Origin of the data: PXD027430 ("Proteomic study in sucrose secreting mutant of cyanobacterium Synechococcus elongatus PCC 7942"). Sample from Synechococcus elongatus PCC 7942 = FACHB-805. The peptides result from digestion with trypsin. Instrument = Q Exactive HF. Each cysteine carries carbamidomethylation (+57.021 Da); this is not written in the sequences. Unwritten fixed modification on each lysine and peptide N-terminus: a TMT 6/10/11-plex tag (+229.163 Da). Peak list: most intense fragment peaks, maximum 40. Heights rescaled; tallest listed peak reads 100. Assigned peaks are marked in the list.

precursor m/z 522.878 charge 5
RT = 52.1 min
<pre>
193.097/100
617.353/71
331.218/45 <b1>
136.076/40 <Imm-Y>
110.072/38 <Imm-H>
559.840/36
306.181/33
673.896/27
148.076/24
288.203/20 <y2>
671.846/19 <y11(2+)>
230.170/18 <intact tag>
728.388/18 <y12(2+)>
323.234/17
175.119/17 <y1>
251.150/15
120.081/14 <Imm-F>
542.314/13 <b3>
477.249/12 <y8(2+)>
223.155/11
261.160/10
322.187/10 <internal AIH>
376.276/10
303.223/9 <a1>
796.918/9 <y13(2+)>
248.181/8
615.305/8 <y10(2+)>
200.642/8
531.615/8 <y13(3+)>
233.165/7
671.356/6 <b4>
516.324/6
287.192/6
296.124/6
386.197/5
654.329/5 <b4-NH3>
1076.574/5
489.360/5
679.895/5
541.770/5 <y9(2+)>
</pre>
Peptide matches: {"TPNEYAIHLLFEGGHREEIR": "99%"}
Molecular formula: C114[13C]4H181N32[15N]O34 | Calculated mass: 2609.3553 Da | Bond coverage: 11 of 19 | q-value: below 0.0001 | Observed mass: 2609.354 Da | Residues the ladder does not order: P2-N3, Y5-I7, G13-E18